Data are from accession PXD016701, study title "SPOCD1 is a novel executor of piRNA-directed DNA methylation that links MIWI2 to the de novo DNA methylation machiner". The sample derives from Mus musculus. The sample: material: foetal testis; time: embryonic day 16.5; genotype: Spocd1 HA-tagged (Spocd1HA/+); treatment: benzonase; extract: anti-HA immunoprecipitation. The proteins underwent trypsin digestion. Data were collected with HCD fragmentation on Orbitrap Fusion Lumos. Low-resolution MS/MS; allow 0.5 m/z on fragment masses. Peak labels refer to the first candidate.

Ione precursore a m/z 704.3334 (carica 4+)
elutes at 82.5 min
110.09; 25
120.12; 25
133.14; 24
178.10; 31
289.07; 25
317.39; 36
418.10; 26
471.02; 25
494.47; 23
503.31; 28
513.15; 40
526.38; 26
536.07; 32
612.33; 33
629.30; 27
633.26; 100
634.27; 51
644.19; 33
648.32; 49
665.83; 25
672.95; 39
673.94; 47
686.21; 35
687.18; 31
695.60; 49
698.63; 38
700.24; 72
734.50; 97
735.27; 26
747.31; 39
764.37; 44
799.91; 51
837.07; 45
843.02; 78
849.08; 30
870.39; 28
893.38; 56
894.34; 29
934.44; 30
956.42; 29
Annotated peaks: 734.50 -> y13++ | 843.02 -> y22+++ | 799.91 -> y21+++ | 837.07 -> b14++ | 513.15 -> y4+ | 686.21 -> y12++ | 612.33 -> y5+ | 849.08 -> y15++ | 956.42 -> y8+ | 503.31 -> b8++ | 629.30 -> y11++ | 418.10 -> b3+ | 289.07 -> b2+ | 110.09 -> imm. H | 133.14 -> a1+
Peptide call: C[+57.0215]QEYSSLHLTQPLDSVDQTVHNSR (99%)
Modifications: carbamidomethylation on C1; Formula: C117H184N36O43S; Error: +0.2 ppm; Matched intensity: 38%; Bonds covered: 11 of 23; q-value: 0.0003; Protein: Ribosomal RNA-processing protein 8 (Rrp8, Q9DB85); Position in protein: 137-160; Taxon: Mus musculus; Precursor neutral mass: 2813.304 Da; Residues whose order the peaks leave open: C1-Q2, Y4-H8, T10-Q11, S15-V16, D17-T19, H21-R24